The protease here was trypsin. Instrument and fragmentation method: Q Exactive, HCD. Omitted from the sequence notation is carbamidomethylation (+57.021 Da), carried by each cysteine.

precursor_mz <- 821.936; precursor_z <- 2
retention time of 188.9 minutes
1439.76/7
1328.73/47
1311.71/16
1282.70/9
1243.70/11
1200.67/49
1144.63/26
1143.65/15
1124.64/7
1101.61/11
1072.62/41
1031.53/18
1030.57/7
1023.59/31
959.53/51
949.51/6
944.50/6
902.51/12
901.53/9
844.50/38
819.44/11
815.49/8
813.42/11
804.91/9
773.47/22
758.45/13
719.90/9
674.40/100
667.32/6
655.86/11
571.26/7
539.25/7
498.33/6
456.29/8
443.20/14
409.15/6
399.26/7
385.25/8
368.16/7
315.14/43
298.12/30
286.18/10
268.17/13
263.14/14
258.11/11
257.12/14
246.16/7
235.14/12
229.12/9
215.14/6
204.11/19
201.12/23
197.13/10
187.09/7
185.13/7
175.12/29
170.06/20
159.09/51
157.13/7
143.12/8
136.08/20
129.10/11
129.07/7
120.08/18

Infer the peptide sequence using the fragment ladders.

With a charge of 2+, the precursor at m/z 821.936 amounts to 1641.857 Da as a neutral molecule.

y series | from C-terminus | start H2O + H+ (19.018):
y1 175.12: +156.10 = R
y2 246.16: +71.04 = A
y(n) 674.40: +428.24 = a stretch of undetermined residues
y(n) 773.47: +99.07 = V
y(n) 844.50: +71.03 = A
y(n) 959.53: +115.03 = D
y(n) 1072.62: +113.09 = L/I
y(n) 1143.65: +71.03 = A
y(n) 1200.67: +57.02 = G
y(n) 1328.73: +128.06 = Q
The gap from the last y ion to the whole peptide (MH+) is 314.13, which corresponds to a gap consistent with Q + W

b series, read from the N-terminus, starting from a proton (1.007):
b2 315.14: +314.13 = a gap consistent with Q + W
b3 443.20: +128.06 = Q
b(n) 571.26: +128.06 = a gap consistent with Q, or A + G

Sequence with mass gaps: <314.13>QGALDAV<428.24>AR. Any L could be I.

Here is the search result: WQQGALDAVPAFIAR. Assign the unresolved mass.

314.13 = WQ (calculated 314.138)
428.24 = PAFI (calculated 428.242)
Peptide mass: 1641.863 Da (calculated).

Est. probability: 0.99
Peaks accounted for: F immonium = 120.08 | int. GA = 129.07 | int. AL-CO = 157.13 | W immonium = 159.09 | y1 = 175.12 | int. AL = 185.13 | int. VP = 197.13 | int. LD-CO = 201.12 | int. LD = 229.12 | y2 = 246.16 | int. QQ = 257.12 | int. AVP = 268.17 | b2-NH3 = 298.12 | b2 = 315.14 | b3 = 443.20 | b5 = 571.26 | y13-H2O(2+) = 655.86 | b6-NH3 = 667.32 | y6 = 674.40 | y14-H2O(2+) = 719.90 | y7 = 773.47 | prec-NH3(2+) = 813.42 | y8 = 844.50 | y9 = 959.53 | y10 = 1072.62 | y11 = 1143.65 | y12 = 1200.67 | y13-NH3 = 1311.71 | y13 = 1328.73 | y14-NH3 = 1439.76